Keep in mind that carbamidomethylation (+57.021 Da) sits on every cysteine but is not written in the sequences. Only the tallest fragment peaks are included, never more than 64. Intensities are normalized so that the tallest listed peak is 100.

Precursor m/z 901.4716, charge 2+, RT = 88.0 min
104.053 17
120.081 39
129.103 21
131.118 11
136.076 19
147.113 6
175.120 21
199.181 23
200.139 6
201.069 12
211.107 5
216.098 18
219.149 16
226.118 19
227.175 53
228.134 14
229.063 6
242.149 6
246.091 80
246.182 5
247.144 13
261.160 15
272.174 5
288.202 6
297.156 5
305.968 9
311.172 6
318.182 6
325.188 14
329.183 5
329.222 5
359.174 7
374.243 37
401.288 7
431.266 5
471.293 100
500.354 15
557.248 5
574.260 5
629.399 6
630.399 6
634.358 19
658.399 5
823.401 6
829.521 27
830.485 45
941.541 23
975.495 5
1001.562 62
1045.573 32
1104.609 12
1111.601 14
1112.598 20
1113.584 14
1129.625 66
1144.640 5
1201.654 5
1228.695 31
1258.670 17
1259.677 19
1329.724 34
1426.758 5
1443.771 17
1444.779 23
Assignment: MNINTVQGDSIEVLLR (confidence 90%)
Mods: none; Formula: C76H132N22O26S; Monoisotopic mass: 1800.9404 Da; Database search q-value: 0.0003; Neutral mass: 1800.929 Da; Residues whose order the peaks leave open: M1-N2, G8-D9, S10-I11
Peak annotations: 104.053 M immonium | 175.120 y1 | 229.063 b2-NH3 | 246.091 b2 | 288.202 y2 | 311.172 internal INT-H2O | 329.183 internal INT | 359.174 b3 | 401.288 y3 | 500.354 y4 | 557.248 b5-NH3 | 574.260 b5 | 629.399 y5 | 829.521 y7 | 1001.562 y9 | 1111.601 y10-H2O | 1112.598 y10-NH3 | 1129.625 y10 | 1228.695 y11 | 1329.724 y12 | 1426.758 y13-NH3 | 1443.771 y13 | 1444.779 y13 M+1

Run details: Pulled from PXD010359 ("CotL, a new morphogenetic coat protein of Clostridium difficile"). The biological source of the sample is Clostridioides difficile 630. Sample details: strain: 630; material: spores; extract: total spore proteins, urea 8 M. enzyme=trypsin. Which instrument and fragmentation? Q Exactive HF and HCD.